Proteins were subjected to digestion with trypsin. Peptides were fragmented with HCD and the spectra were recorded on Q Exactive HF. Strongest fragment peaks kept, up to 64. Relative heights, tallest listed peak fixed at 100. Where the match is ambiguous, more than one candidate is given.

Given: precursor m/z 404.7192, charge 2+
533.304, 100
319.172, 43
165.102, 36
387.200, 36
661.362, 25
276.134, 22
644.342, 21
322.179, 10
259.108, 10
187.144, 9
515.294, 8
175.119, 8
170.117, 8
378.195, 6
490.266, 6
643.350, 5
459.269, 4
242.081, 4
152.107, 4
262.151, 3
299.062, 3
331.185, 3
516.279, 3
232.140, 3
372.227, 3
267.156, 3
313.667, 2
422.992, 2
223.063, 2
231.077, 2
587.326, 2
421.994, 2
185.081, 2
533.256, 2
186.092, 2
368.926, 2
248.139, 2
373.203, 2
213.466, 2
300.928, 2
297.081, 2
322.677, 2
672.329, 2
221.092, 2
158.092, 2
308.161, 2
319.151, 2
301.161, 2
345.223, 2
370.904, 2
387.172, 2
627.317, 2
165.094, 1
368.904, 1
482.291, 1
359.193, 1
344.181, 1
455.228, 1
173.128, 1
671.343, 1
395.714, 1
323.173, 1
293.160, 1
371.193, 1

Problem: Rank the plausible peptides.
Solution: FGAK(hib)GSR
Est. probability: 0.90

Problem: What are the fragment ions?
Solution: y1-NH3 = 158.092, y1 = 175.119, a3 = 248.139, y2 = 262.151, y4++ = 267.156, b3 = 276.134, y3-H2O = 301.161, y3 = 319.172, y6-H2O++ = 322.179, y6++ = 331.185, K(hib)GS internal = 359.193, parent-H2O++ = 395.714, b4 = 490.266, y4-H2O = 515.294, y4-NH3 = 516.279, y4 = 533.304, y6-H2O = 643.350, y6-NH3 = 644.342, y6 = 661.362